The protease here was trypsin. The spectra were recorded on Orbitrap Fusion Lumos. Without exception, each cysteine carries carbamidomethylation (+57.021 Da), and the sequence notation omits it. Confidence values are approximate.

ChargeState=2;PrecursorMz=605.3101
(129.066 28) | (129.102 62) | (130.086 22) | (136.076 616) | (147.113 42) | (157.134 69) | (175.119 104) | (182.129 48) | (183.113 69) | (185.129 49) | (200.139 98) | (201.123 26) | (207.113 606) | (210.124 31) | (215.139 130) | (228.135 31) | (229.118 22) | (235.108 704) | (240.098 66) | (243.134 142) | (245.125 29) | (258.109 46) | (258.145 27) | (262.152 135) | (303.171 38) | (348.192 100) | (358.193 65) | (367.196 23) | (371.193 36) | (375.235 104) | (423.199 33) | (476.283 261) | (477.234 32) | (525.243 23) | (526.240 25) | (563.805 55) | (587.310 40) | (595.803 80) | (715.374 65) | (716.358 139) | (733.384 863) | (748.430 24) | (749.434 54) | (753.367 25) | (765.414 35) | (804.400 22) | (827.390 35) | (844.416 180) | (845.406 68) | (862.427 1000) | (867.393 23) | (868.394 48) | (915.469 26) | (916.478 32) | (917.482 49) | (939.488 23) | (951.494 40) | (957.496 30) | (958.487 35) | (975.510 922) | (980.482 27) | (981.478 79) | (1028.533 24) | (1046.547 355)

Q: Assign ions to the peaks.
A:
mz,ion
175.119,y1 +R
262.152,y2 +S
375.235,y3 +L
476.283,y4 +T
733.384,y6 +QE
367.196,y6^2+
862.427,y7 +E
975.510,y8 +L
1046.547,y9 +A
235.108,b2 +YA
348.192,b3 +L
477.234,b4 +E
245.125,y2-17
587.310,y5-18
715.374,y6-18
716.358,y6-17
358.193,y6-18^2+
844.416,y7-18
845.406,y7-17
423.199,y7-17^2+
957.496,y8-18
958.487,y8-17
1028.533,y9-18
207.113,a2
157.134,internal AL-28
183.113,internal LS-18
185.129,internal AL
201.123,internal LS
215.139,internal TL
240.098,internal EQ-18
243.134,internal LE
258.109,internal EQ
371.193,internal LEQ
136.076,immonium Y

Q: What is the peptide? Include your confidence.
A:
* YALEQETLSR 99%

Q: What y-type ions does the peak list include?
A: y1, y2, y3, y4, y6, y7, y8 and y9.